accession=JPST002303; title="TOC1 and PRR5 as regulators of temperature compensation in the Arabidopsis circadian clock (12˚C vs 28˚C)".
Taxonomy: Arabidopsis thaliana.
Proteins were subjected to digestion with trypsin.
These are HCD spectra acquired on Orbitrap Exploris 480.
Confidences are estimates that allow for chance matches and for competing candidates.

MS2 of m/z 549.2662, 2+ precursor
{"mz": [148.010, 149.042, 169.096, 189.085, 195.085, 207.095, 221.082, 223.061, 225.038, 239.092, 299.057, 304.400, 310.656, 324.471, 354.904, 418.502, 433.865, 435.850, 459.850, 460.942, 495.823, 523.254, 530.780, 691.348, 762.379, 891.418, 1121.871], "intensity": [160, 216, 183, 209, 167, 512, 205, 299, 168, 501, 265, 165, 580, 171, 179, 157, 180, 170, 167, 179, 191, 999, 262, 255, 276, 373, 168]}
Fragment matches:
y2: 207.095
b2: 195.085
b5: 523.254
b6^2: 310.656
b7: 691.348
b8: 762.379
b9: 891.418
y2-H2O: 189.085
int. PA: 169.096
Candidates, best first: {"HGVTQPAAETS": "secure"}
Mods: none
Elemental formula: C45H72N14O18
Error: +2.7 ppm
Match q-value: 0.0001
Observed mass: 1096.518 Da
Residues whose order the peaks leave open: H1-G2, V3-Q5, T10-S11